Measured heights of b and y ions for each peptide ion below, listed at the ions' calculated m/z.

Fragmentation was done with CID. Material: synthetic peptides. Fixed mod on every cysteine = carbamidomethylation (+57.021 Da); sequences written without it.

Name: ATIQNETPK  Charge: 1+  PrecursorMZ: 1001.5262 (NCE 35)
345.213 (780) y3
414.235 (87) b4
474.256 (319) y4
528.278 (139) b5
588.299 (856) y5
657.320 (543) b6
716.357 (815) y6
758.368 (1000) b7
829.441 (621) y7
855.421 (123) b8
930.489 (76) y8

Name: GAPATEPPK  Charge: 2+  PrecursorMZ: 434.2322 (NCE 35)
129.066 (4) b2
147.113 (1) y1
226.119 (4) b3
244.166 (1) y2
286.158 (1) y5^2+
297.156 (9) b4
321.676 (1) y6^2+
341.218 (31) y3
370.203 (1000) y7^2+
398.203 (9) b5
405.721 (3) y8^2+
470.261 (12) y4
527.246 (22) b6
571.309 (21) y5
624.299 (2) b7
642.346 (11) y6
721.352 (3) b8
739.398 (34) y7

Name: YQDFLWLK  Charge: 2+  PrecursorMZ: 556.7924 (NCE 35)
260.197 (46) y2
280.184 (1) y4^2+
292.129 (277) b2
353.718 (1) y5^2+
407.156 (74) b3
411.231 (1) y6^2+
446.276 (95) y3
475.261 (35) y7^2+
559.360 (1) y4
667.309 (31) b5
706.429 (121) y5
821.456 (1000) y6
853.388 (37) b6
949.514 (59) y7
966.472 (51) b7

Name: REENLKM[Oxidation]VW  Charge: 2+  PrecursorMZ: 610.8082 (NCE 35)
205.097 (34) y1
265.122 (2) b4^2+
286.151 (13) b2
290.152 (1) y4^2+
304.166 (61) y2
321.664 (1) b5^2+
385.711 (7) b6^2+
415.194 (34) b3
451.201 (48) y3
459.229 (66) b7^2+
468.236 (25) y7^2+
508.763 (387) b8^2+
529.237 (47) b4
579.296 (1000) y4
642.321 (175) b5
692.380 (7) y5
770.416 (377) b6
806.423 (11) y6
917.451 (80) b7
935.466 (5) y7
1016.519 (14) b8
1064.508 (3) y8

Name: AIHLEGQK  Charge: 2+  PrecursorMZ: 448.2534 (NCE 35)
147.113 (30) y1
185.128 (25) b2
231.121 (4) y4^2+
275.171 (10) y2
311.171 (29) b6^2+
322.187 (127) b3
332.193 (63) y3
356.193 (1000) y6^2+
375.201 (10) b7^2+
412.735 (56) y7^2+
435.271 (56) b4
461.235 (61) y4
564.314 (59) b5
574.320 (177) y5
621.336 (16) b6
711.378 (203) y6
749.394 (57) b7
824.462 (4) y7